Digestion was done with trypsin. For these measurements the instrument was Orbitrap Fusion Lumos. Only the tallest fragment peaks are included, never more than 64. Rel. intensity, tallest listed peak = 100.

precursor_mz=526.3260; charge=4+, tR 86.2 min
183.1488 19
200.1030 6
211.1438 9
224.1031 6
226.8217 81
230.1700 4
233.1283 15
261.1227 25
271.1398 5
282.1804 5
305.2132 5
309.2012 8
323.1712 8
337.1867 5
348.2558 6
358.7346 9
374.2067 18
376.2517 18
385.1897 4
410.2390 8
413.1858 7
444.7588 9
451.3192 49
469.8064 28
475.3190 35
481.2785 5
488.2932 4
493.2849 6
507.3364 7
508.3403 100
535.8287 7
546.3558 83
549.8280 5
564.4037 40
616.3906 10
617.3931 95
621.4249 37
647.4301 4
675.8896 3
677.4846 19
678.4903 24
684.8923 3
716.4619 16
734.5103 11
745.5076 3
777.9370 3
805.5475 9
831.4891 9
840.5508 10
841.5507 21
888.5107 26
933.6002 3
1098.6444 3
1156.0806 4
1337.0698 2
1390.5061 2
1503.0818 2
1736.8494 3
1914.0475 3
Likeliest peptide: (+304.21)-AVAAVN(+0.98)GPIAQALIGK(+304.21) (0.50); or (+304.21)-AVAAVN(+0.98)GPIAQAILGK(+304.21) (0.50)
I/L variants: identical fragment masses.
Assigned peaks for the first candidate: 183.1488 -> internal PI-CO, 200.1030 -> internal AQ, 211.1438 -> internal PI, 271.1398 -> internal AQA, 282.1804 -> internal PIA, 305.2132 -> cleaved tag, 348.2558 -> a1, 376.2517 -> b1, 410.2390 -> internal PIAQ, 451.3192 -> y1, 475.3190 -> b2, 481.2785 -> internal PIAQA, 508.3403 -> y2, 546.3558 -> b3, 617.3931 -> b4, 621.4249 -> y3, 716.4619 -> b5, 734.5103 -> y4, 805.5475 -> y5, 831.4891 -> b6, 888.5107 -> b7, 933.6002 -> y6, 1098.6444 -> b9